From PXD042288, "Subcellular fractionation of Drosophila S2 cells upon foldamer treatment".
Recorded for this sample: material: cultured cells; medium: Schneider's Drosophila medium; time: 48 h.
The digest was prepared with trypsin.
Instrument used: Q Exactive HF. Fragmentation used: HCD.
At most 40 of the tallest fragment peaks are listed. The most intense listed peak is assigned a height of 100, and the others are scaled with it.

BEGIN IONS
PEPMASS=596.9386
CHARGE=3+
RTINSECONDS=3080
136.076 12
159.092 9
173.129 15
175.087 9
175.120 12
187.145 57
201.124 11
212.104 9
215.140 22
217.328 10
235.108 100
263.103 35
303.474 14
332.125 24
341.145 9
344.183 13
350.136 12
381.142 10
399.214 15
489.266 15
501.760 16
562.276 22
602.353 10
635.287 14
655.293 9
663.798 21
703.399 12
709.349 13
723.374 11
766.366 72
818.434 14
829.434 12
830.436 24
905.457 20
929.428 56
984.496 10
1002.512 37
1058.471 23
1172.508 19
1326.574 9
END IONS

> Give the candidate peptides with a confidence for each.
DFSLGPNEYGFYSHR
Reliability: very high, 99%

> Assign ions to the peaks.
immonium Y: 136.076
int SL-CO: 173.129
y1: 175.120
int SL: 201.124
int PN: 212.104
a2: 235.108
b2: 263.103
b3-H2O: 332.125
int PNE: 341.145
b3: 350.136
y3: 399.214
y4: 562.276
y10^2: 635.287
y11-NH3^2: 655.293
y11^2: 663.798
y5: 709.349
y6: 766.366
y7: 929.428
y8: 1058.471
y9: 1172.508
y11: 1326.574
Another precursor seems to contribute: TITLEVEPSDTIENVK, 3+, precursor 596.65. Ions: b2 215.140, y4 489.266, y5 602.353, y6 703.399, y8 905.457, y9 1002.512